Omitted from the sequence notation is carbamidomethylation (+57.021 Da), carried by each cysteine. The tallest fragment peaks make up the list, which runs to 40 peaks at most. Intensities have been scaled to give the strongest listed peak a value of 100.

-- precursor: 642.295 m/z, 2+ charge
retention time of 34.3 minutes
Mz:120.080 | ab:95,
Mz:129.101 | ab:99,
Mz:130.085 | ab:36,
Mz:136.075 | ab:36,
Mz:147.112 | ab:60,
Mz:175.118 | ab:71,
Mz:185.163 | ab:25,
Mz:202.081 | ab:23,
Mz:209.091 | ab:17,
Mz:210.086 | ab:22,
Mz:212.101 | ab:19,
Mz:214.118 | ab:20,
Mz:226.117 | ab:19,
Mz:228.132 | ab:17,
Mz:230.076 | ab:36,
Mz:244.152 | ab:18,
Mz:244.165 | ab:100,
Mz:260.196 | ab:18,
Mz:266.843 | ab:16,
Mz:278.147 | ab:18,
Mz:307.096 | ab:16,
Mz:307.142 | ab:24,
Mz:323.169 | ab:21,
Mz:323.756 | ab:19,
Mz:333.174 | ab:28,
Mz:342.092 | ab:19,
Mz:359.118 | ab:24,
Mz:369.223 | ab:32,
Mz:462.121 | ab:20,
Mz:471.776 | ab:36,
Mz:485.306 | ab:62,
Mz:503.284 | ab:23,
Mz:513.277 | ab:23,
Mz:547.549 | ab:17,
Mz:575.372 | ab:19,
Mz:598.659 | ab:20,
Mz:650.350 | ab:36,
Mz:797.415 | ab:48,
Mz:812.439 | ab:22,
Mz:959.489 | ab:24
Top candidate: NDEQFFGLGEK
Conf.: 99%
PTMs: none
Molecular formula: C57H82N14O20
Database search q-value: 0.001
Protein match: Candidate alpha-glycosidase Glycoside hydrolase family 31 (Fjoh_4430, A5FBI1)
Species: Flavobacterium johnsoniae
Order taken from the database: N1-D2, G7-L8, G9-E10
Identified fragments:
129.101  y1-H2O+
120.080  F immonium
147.112  y1+
797.415  y7+
230.076  b2+
130.085  y1-NH3+
650.350  y6+
333.174  y3+
359.118  b3+
202.081  a2+
503.284  y5+
342.092  b3-NH3+
228.132  internal GLG

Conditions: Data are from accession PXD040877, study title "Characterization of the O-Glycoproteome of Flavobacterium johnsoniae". The analysed material came from Flavobacterium johnsoniae UW101. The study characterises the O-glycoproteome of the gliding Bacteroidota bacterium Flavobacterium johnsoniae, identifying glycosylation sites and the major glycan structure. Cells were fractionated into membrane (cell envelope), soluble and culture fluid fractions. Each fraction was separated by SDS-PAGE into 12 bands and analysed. Sample details: strain: UW101; material: soluble fraction; extract: SDS-PAGE gel bands, trypsin digest. Proteolysis was carried out with trypsin. The instrument used was Orbitrap Fusion Lumos.